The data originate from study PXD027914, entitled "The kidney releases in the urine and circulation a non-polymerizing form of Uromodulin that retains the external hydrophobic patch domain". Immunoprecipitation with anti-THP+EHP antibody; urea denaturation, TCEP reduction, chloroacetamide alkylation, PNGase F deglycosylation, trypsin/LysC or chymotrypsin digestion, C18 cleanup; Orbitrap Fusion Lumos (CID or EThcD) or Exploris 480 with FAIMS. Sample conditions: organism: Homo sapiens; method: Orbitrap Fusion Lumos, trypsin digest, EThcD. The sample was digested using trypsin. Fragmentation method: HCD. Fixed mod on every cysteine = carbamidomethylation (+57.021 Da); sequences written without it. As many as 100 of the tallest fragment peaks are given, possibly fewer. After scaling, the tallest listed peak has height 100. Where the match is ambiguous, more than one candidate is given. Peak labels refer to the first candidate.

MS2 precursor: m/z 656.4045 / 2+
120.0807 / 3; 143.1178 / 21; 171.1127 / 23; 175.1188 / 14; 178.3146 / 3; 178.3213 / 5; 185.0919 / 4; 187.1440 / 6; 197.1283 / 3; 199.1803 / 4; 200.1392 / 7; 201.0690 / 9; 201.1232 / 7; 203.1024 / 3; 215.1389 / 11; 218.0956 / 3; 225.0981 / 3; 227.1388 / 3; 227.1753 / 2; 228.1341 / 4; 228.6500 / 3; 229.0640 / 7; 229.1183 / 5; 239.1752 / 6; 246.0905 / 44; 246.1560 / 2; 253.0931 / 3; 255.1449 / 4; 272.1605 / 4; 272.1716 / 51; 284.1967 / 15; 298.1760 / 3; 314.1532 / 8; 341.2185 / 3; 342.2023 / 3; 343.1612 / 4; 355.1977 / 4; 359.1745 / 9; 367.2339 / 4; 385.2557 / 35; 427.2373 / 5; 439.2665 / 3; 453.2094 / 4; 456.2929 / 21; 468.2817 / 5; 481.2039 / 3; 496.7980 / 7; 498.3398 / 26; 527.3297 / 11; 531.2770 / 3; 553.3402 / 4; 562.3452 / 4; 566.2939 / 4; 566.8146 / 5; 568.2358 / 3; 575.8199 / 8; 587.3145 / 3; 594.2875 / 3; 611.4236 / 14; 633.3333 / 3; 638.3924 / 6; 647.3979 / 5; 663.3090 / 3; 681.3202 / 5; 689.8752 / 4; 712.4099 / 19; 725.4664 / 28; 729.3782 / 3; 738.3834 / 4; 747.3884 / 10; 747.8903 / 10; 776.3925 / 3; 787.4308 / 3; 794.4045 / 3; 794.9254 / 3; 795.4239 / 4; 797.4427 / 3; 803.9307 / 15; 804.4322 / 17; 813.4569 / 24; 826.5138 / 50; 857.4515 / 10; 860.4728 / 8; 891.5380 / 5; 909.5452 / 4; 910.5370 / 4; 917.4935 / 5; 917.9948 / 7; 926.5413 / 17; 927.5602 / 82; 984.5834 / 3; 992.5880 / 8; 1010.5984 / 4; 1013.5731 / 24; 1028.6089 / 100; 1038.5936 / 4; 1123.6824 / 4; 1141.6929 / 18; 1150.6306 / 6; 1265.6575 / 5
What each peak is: y1+ +R (175.1188), y2+ +P (272.1716), y3+ +L (385.2557), y4+ +L (498.3398), y5+ +L (611.4236), y6+ +N (725.4664), y7+ +T (826.5138), y9+ +TT (1028.6089), y10+ +L (1141.6929), b2+ +GL (171.1127), b3+ +L (284.1967), y2-NH3+ (255.1449), y9-H2O+ (1010.5984), y10-H2O+ (1123.6824), y10-H2O++ (562.3452), b4-H2O+ (367.2339), b5-H2O+ (468.2817), b8-NH3+ (797.4427), b9-H2O+ (909.5452), a2+ (143.1178), parent-H2O++ (647.3979), internal TT-H2O (185.0919), internal LT-CO (187.1440), internal LT-H2O (197.1283), internal LL-CO (199.1803), internal NL-CO (200.1392), internal TT (203.1024), internal LT (215.1389), internal LL (227.1753), internal NL (228.1341), internal NLL (341.2185)
Peptide: GLLTTTNLLLPR
Match confidence: confident, 99%
Molecular formula: C59H106N16O17
Calculated monoisotopic mass: 1310.7922 Da
Precursor mass error: +1.7 ppm
Intensity explained: 47%
Cleavages seen: 9 of 11
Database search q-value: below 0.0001
Measured neutral mass: 1310.794 Da
Order not shown by the fragments: G1-L2
Probable co-eluting peptide: MNILDLDHSLTGQAPIAR, charge 3, m/z 655.68; its peaks: b2+ (246.0905), y2+ (246.1560), b3+ (359.1745), y4+ (456.2929), y5+ (527.3297), y7+ (712.4099), y8+ (813.4569), y9+ (926.5413), y10+ (1013.5731), y11+ (1150.6306), y12+ (1265.6575)